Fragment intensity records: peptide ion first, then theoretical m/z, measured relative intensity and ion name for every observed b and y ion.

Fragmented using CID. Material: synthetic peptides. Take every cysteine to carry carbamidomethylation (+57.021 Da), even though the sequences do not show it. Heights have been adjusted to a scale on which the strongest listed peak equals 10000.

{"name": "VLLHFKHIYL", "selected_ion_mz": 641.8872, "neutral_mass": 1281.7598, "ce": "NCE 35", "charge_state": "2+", "ms2": {"213.160": [530, "b2"], "295.165": [2627, "y2"], "305.689": [54, "b5^2"], "326.244": [690, "b3"], "337.205": [211, "y5^2"], "408.249": [410, "y3"], "438.266": [1304, "b7^2"], "463.303": [1149, "b4"], "479.269": [1932, "y7^2"], "494.808": [3262, "b8^2"], "535.811": [2416, "y8^2"], "545.308": [1702, "y4"], "576.340": [10000, "b9^2"], "592.353": [935, "y9^2"], "610.371": [2673, "b5"], "673.403": [819, "y5"], "738.466": [836, "b6"], "820.472": [1432, "y6"], "875.525": [207, "b7"], "957.531": [1207, "y7"], "988.609": [3662, "b8"], "1070.615": [440, "y8"]}}

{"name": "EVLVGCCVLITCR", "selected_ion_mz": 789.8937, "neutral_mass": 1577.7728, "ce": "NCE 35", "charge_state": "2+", "ms2": {"229.118": [181, "b2"], "335.150": [804, "y2"], "342.202": [1129, "b3"], "381.221": [110, "y6^2"], "436.197": [10000, "y3"], "441.271": [1034, "b4"], "461.236": [42, "y7^2"], "498.292": [294, "b5"], "541.251": [163, "y8^2"], "549.281": [5142, "y4"], "569.762": [438, "y9^2"], "619.296": [2203, "y10^2"], "658.323": [695, "b6"], "662.365": [2705, "y5"], "675.838": [5303, "y11^2"], "725.372": [231, "y12^2"], "761.434": [1096, "y6"], "818.354": [299, "b7"], "917.422": [1137, "b8"], "921.464": [1803, "y7"], "1030.506": [2778, "b9"], "1081.495": [1674, "y8"], "1138.517": [9995, "y9"], "1143.590": [5420, "b10"], "1237.585": [2306, "y10"], "1244.638": [608, "b11"], "1350.669": [345, "y11"], "1404.668": [192, "b12"], "1449.737": [32, "y12"]}}

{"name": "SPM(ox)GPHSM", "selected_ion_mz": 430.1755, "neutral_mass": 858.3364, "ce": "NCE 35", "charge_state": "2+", "ms2": {"150.058": [809, "y1"], "185.092": [2554, "b2"], "236.105": [227, "y4^2"], "237.090": [2576, "y2"], "312.134": [1694, "b6^2"], "332.127": [1418, "b3"], "338.133": [6572, "y6^2"], "355.650": [4219, "b7^2"], "374.149": [3049, "y3"], "386.659": [7881, "y7^2"], "389.149": [3848, "b4"], "471.202": [1339, "y4"], "486.202": [838, "b5"], "528.224": [10000, "y5"], "623.261": [2788, "b6"], "675.259": [5010, "y6"], "710.293": [620, "b7"], "772.312": [327, "y7"]}}

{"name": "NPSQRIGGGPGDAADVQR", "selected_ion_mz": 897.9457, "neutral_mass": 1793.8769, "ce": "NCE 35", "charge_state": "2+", "ms2": {"299.135": [9, "b3"], "303.178": [119, "y2"], "402.246": [4575, "y3"], "427.194": [69, "b4"], "434.225": [9, "b9^2"], "464.728": [8, "y9^2"], "493.239": [44, "y10^2"], "511.262": [37, "b11^2"], "517.273": [346, "y4"], "550.260": [47, "y12^2"], "568.776": [53, "b12^2"], "583.295": [517, "b5"], "588.310": [173, "y5"], "604.294": [33, "b13^2"], "606.802": [24, "y13^2"], "659.347": [9390, "y6"], "684.853": [162, "y14^2"], "696.379": [275, "b6"], "697.326": [108, "b15^2"], "746.861": [71, "b16^2"], "748.882": [325, "y15^2"], "753.400": [274, "b7"], "792.398": [4402, "y16^2"], "810.422": [488, "b8"], "810.890": [488, "b17^2"], "831.396": [101, "y8"], "840.924": [750, "y17^2"], "867.443": [556, "b9"], "928.448": [543, "y9"], "964.496": [48, "b10"], "985.470": [417, "y10"], "1021.517": [188, "b11"], "1042.491": [443, "y11"], "1099.513": [1244, "y12"], "1136.544": [10000, "b12"], "1207.581": [162, "b13"], "1212.597": [922, "y13"], "1278.619": [311, "b14"], "1368.698": [31, "y14"], "1393.646": [5049, "b15"], "1492.714": [246, "b16"], "1496.756": [12, "y15"], "1620.772": [584, "b17"]}}

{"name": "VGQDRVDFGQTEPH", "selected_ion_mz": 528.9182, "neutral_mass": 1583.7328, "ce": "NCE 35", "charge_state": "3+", "ms2": {"156.077": [497, "y1"], "157.097": [462, "b2"], "242.114": [396, "y4^2"], "253.130": [5073, "y2"], "278.646": [259, "b5^2"], "285.156": [759, "b3"], "306.143": [870, "y5^2"], "328.180": [535, "b6^2"], "334.654": [731, "y6^2"], "382.172": [1135, "y3"], "385.693": [5439, "b7^2"], "400.183": [922, "b4"], "408.188": [2349, "y7^2"], "459.227": [2827, "b8^2"], "465.701": [2371, "y8^2"], "483.220": [7998, "y4"], "487.738": [2218, "b9^2"], "515.235": [558, "y9^2"], "551.767": [3738, "b10^2"], "556.284": [1033, "b5"], "593.286": [4138, "y10^2"], "602.291": [1465, "b11^2"], "611.278": [2467, "y5"], "650.799": [5605, "y11^2"], "655.352": [1572, "b6"], "666.813": [5161, "b12^2"], "668.300": [6519, "y6"], "714.829": [7163, "y12^2"], "715.339": [7847, "b13^2"], "743.339": [10000, "y13^2"], "770.379": [3433, "b7"], "815.368": [3264, "y7"], "917.448": [2029, "b8"], "930.395": [742, "y8"], "974.469": [1173, "b9"], "1029.464": [115, "y9"], "1102.528": [284, "b10"], "1185.565": [25, "y10"], "1203.575": [6, "b11"], "1332.618": [3, "b12"]}}